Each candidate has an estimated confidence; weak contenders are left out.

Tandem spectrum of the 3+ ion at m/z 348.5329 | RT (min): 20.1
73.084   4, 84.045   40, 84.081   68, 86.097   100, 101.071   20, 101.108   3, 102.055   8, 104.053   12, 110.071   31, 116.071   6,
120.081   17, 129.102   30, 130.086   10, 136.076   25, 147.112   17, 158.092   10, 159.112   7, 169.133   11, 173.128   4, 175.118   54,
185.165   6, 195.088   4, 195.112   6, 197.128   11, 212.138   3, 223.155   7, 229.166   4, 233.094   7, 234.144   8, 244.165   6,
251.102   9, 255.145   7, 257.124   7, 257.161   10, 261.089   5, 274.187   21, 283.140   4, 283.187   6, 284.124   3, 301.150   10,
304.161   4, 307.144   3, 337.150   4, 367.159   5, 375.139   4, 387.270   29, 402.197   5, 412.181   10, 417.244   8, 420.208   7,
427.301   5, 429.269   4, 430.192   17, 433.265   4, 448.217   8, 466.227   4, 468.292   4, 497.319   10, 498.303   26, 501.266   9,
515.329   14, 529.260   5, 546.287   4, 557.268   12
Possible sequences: {"KGDEVQIVR": "99%"}
Modified residues: none; Formula: C44H78N14O15; Theoretical neutral mass: 1042.5771 Da; Intensity explained: 58%; Protein match: 60S ribosomal protein L26-like protein (Q15ET4); Observed mass: 1042.577 Da; Order taken from the database: K1-D3
Ion assignments:
  175.118 y1
  274.187 y2
  387.270 y3
  515.329 y4
  301.150 b3
  430.192 b4
  529.260 b5
  158.092 y1-NH3
  257.161 y2-NH3
  497.319 y4-H2O
  498.303 y4-NH3
  283.140 b3-H2O
  284.124 b3-NH3
  412.181 b4-H2O
  101.108 a1
  402.197 a4
  501.266 a5
  84.045 immonium E-H2O
  84.081 immonium K-NH3
  86.097 immonium L/I
  101.071 immonium Q
  102.055 immonium E

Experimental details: Sampled organism(s): Schistosoma mansoni. The sample was digested using trypsin.